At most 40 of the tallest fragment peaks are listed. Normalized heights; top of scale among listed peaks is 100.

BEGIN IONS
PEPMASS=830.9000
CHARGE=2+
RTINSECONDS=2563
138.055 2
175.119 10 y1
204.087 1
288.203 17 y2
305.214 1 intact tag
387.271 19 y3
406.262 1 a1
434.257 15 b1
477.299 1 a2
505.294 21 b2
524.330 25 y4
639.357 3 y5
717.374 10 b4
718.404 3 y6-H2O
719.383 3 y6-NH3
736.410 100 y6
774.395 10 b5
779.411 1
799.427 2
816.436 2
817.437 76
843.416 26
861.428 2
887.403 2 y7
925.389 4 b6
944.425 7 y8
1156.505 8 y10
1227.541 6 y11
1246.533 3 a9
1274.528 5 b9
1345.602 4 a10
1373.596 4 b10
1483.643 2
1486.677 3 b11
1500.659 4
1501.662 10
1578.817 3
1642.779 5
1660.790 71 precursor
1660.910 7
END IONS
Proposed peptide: (tmtpro)-EAPDGC(triox)PDHVLR (90%)
Modified residues: a TMTpro tag on the N-terminus and trioxidation on C6 | Elemental formula: C62[13C]7H110N18[15N]2O25S | Monoisotopic mass: 1659.7847 Da | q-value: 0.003 | From protein: Neurochondrin (Ncdn, O35095) | Residues: 93-104 | Organism: Rattus norvegicus | Order not shown by the fragments: P3-D4

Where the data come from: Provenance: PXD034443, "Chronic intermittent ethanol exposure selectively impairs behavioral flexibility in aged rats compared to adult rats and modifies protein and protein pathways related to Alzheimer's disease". The material is from Rattus norvegicus. The protease here was trypsin. Which instrument? Q Exactive HF.